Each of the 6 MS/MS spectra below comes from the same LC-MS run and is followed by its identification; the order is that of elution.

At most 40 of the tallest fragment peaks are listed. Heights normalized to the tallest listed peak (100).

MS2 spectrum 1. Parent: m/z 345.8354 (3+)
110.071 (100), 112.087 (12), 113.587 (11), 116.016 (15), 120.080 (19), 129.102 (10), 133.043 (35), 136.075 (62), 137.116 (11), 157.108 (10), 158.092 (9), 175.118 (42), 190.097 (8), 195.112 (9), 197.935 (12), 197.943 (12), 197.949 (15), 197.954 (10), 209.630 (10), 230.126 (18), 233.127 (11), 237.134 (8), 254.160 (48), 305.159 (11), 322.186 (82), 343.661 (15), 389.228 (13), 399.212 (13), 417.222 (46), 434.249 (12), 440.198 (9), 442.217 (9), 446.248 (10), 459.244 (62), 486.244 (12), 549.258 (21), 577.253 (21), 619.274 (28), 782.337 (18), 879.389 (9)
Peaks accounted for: immonium H (110.071), immonium R-NH3 (112.087), immonium F (120.080), immonium C(cam) (133.043), immonium Y (136.075), y1-H2O (157.108), y1-NH3 (158.092), y1 (175.118), y3²⁺ (230.126), b2-NH3 (237.134), b2 (254.160), y2-NH3 (305.159), y2 (322.186), a3 (389.228), b3-H2O (399.212), b3 (417.222), y6²⁺ (440.198), y3-NH3 (442.217), y3 (459.244), a4 (549.258), b4 (577.253), y4 (619.274), y5 (782.337), y6 (879.389)
Top hit: RPYC[Carbamidomethyl]HFR
Estimated confidence: near certain
Formula: C46H66N16O10S; Calculated mass: 1034.4869 Da; Precursor mass error: -2.4 ppm; Explained intensity: 79%; Cleavages seen: 6 of 6; Observed mass: 1034.484 Da

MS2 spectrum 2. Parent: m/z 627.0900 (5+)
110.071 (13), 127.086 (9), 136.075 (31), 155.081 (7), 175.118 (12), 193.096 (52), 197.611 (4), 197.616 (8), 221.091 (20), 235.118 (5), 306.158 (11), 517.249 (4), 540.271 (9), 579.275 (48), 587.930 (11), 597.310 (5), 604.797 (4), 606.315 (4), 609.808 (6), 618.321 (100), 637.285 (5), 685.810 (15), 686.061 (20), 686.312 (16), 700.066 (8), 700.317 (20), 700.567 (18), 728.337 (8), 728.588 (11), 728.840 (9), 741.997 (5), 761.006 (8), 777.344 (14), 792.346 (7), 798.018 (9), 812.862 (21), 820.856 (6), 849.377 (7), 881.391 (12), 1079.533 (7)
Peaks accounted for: immonium H (110.071), int. GP-CO (127.086), immonium Y (136.075), int. GP (155.081), y1 (175.118), a2 (193.096), b2 (221.091), int. PH (235.118), y2 (306.158), int. PPHQG (517.249), y10²⁺ (579.275), y16³⁺ (587.930), y20³⁺ (741.997), y21³⁺ (761.006), y14²⁺ (777.344), y15²⁺ (812.862), y23³⁺ (849.377), y16²⁺ (881.391)
Top hit: GYLGPPHQGPPMHHASGHDTRGPSSHEMR as its M+1 isotope
Estimated confidence: very likely
Formula: C132H196N46O40S2; Calculated mass: 3129.4158 Da; Explained intensity: 49%; Cleavages seen: 10 of 28; Observed mass: 3130.414 Da (M+1 peak)

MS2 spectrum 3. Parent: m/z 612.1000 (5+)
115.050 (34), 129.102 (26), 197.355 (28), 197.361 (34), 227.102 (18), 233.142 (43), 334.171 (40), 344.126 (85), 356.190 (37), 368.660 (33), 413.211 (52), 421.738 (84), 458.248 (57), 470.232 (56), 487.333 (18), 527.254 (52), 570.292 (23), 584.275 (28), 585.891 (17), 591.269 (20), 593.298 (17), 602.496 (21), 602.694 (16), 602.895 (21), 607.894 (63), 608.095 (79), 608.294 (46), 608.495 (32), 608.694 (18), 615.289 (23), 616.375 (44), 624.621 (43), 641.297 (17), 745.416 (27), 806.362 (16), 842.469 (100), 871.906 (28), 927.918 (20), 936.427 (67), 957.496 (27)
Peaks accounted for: y1-H2O (129.102), int. EP (227.102), int. PMD (344.126), y7²⁺ (421.738), b9²⁺ (458.248), y4 (487.333), b11²⁺ (570.292), y10²⁺ (593.298), precursor-H2O⁵⁺ (608.495), precursor-H2O⁵⁺ M+1 (608.694), y5 (616.375), b18³⁺ (624.621), y6 (745.416), y7 (842.469), b17²⁺ (871.906), b18-NH3²⁺ (927.918), b18²⁺ (936.427), y8 (957.496)
Top hit: KGPGRPAHNSHPTTC[Carbamidomethyl]SGEPMDPEEIARK
Estimated confidence: very likely
Formula: C126H202N42O43S2; Calculated mass: 3055.4352 Da; Precursor mass error: +9.3 ppm; Explained intensity: 49%; Cleavages seen: 9 of 27; Observed mass: 3055.464 Da

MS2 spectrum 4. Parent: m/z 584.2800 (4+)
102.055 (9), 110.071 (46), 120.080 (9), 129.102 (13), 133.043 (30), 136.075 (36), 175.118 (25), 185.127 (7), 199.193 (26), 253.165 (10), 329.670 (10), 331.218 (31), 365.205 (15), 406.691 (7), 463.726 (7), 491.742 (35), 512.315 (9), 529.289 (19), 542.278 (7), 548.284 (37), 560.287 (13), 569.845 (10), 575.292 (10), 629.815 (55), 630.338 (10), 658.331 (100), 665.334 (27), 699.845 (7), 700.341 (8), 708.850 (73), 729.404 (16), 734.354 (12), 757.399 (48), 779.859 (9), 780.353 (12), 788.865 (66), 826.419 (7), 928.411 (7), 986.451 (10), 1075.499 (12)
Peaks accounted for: immonium E (102.055), immonium H (110.071), immonium C(cam) (133.043), immonium Y (136.075), y1 (175.118), b2-NH3 (253.165), b5²⁺ (329.670), y2 (331.218), y6²⁺ (406.691), y8²⁺ (491.742), b4 (529.289), y4-H2O (542.278), y9²⁺ (548.284), y4 (560.287), y10²⁺ (629.815), a5 (630.338), b5 (658.331), y11²⁺ (665.334), y12-H2O²⁺ (699.845), y12-NH3²⁺ (700.341), y12²⁺ (708.850), a6 (729.404), b6 (757.399), y13-H2O²⁺ (779.859), y13-NH3²⁺ (780.353), y13²⁺ (788.865), b8-H2O (986.451), b9 (1075.499)
Top hit: LRVC[Carbamidomethyl]EVC[Carbamidomethyl]SAYLGLHDNDRR as its M+1 isotope
Estimated confidence: very likely
Formula: C96H157N33O31S2; Calculated mass: 2332.1165 Da; Explained intensity: 85%; Cleavages seen: 12 of 18; Observed mass: 2333.091 Da (M+1 peak)

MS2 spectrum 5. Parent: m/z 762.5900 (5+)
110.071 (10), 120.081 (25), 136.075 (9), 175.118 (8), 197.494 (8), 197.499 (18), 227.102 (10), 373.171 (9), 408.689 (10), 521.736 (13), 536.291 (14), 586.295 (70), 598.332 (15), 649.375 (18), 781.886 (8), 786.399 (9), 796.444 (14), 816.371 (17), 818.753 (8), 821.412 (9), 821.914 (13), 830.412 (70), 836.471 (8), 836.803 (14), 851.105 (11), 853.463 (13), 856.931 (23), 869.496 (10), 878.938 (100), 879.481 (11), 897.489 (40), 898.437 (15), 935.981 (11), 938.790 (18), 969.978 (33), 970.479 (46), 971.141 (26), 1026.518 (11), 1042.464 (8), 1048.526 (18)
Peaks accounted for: immonium H (110.071), immonium F (120.081), immonium Y (136.075), y1 (175.118), int. PE (227.102), b4 (536.291), y16³⁺ (586.295), y4 (598.332), b5 (649.375), y14²⁺ (781.886), b6 (796.444), b17²⁺ (821.412), b17²⁺ M+1 (821.914), y15²⁺ (830.412), b18²⁺ (856.931), a7 (869.496), y16²⁺ (878.938), b7-H2O (879.481), b7 (897.489), y8 (898.437), y29³⁺ (938.790), b20²⁺ (969.978), b20²⁺ M+1 (970.479), y30³⁺ (971.141), b21²⁺ (1026.518), y19²⁺ (1048.526)
Top hit: RHLEIFTPPGGGGHGGAAPELPPAQPRPDAGGDFYLR as its M+1 isotope
Estimated confidence: very likely
Formula: C171H255N51O49; Calculated mass: 3806.9030 Da; Explained intensity: 80%; Cleavages seen: 14 of 36; Observed mass: 3807.914 Da (M+1 peak)

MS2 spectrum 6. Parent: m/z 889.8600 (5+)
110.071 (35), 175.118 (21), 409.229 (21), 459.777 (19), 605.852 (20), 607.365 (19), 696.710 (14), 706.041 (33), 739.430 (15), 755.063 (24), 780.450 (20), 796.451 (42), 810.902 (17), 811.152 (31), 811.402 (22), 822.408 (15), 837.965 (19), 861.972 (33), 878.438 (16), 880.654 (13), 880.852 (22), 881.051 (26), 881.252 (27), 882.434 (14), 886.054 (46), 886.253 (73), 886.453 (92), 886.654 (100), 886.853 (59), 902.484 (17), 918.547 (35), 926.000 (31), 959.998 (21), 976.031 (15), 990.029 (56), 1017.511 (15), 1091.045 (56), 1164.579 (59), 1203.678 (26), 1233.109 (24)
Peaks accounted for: immonium H (110.071), y1 (175.118), y3 (409.229), y8²⁺ (459.777), y5 (607.365), y14²⁺ (780.450), y21³⁺ (822.408), y15²⁺ (837.965), precursor-H2O⁵⁺ (886.253), precursor-NH3⁵⁺ (886.453), precursor-NH3⁵⁺ M+1 (886.654), precursor-NH3⁵⁺ M+2 (886.853), y16²⁺ (902.484), y8 (918.547), y17²⁺ (959.998), y18²⁺ (1017.511), y19²⁺ (1091.045), y20²⁺ (1164.579), y11 (1203.678), y21²⁺ (1233.109)
Top hit: RQSVGRGLQLTPGIGGM[Oxidation]QQHFFDDEDRTVPSTPTLVVPHR
Estimated confidence: very likely
Formula: C192H306N60O60S; Calculated mass: 4444.2458 Da; Precursor mass error: +4.0 ppm; Explained intensity: 59%; Cleavages seen: 13 of 39; Observed mass: 4444.264 Da

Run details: Sample source (organism): Homo sapiens. Experimental condition: strain: HEK293; material: cells; method: SILAC labelling; fraction: 04. Digested with trypsin. How were the ions fragmented? By HCD.